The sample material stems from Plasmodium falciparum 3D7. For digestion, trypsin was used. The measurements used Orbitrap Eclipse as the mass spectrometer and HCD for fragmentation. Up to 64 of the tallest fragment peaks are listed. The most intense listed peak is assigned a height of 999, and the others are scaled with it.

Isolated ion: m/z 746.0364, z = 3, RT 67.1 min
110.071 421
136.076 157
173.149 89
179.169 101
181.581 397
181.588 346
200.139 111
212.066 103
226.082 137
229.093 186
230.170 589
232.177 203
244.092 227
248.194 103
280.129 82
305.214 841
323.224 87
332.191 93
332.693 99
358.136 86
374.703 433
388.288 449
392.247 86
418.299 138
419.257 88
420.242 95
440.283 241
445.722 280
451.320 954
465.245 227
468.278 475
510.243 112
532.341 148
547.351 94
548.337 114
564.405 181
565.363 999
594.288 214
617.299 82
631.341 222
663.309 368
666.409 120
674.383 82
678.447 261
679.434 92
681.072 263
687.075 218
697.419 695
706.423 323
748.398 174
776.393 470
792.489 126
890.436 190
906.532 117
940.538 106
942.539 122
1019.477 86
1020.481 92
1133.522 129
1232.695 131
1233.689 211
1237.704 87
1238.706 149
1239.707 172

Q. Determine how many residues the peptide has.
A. Number of residues: 13.

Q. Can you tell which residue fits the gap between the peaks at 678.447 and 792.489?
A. Gap 114.042: asparagine (N), residue mass 114.043.

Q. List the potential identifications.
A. (tmtpro)-C(cam)ES(ph)INENVNNINK(tmtpro) (very strong)

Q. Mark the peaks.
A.
- 305.21: whole tag
- 358.14: int NEN
- 451.32: y1
- 465.25: b1
- 547.35: y2-H2O
- 548.34: y2-NH3
- 565.36: y2
- 594.29: b2
- 663.31: b3-H3PO4
- 678.45: y3
- 776.39: b4-H3PO4
- 792.49: y4
- 890.44: b5-H3PO4
- 906.53: y5
- 1019.48: b6-H3PO4
- 1020.48: b6-H3PO4 iso1
- 1133.52: b7-H3PO4